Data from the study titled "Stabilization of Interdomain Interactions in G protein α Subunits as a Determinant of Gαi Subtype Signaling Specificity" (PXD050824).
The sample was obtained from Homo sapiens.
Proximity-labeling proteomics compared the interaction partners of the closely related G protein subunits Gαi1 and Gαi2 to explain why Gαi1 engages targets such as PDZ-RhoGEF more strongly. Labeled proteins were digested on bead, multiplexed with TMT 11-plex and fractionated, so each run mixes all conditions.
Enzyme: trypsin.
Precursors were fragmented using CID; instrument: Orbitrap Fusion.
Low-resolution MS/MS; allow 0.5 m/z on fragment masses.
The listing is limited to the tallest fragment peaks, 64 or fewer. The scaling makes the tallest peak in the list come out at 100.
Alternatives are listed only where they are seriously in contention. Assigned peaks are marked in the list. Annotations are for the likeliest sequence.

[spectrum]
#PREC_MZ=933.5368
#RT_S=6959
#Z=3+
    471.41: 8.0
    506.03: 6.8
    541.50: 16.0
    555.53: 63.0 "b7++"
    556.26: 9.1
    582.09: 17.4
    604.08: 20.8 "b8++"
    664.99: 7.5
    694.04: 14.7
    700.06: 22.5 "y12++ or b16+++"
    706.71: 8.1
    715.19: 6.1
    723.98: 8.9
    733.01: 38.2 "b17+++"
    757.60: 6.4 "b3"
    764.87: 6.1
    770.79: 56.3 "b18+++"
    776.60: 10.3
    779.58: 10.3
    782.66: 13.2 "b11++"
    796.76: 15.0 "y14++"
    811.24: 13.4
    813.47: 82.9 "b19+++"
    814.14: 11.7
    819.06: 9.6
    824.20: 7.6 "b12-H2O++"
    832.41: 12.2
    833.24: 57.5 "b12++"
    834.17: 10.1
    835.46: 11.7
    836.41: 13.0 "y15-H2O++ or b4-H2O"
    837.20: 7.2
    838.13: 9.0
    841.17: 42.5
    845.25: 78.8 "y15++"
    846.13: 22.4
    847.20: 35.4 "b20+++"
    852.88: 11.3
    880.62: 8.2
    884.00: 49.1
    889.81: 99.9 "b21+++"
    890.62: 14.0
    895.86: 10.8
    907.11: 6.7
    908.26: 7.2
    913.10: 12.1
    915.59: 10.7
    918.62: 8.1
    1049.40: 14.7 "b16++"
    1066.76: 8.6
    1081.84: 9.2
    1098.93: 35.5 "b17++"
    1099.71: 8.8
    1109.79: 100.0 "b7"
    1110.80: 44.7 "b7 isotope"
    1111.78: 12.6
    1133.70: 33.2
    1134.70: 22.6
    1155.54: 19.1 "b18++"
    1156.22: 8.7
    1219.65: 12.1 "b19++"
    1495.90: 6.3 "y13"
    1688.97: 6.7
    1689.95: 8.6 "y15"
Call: [TMT6plex]-GIK[TMT6plex]PSPAPPPYTPPTHVLQ[Deamidated]TQI - speculative, 35% or [TMT6plex]-GIK[TMT6plex]PSPAPPPYTPPTHVLQTQI isolated at M+1 - speculative, 30% or [TMT6plex]-GIK[TMT6plex]PSPAPPPYTPPTHVLQTQ[Deamidated]I - speculative, 5%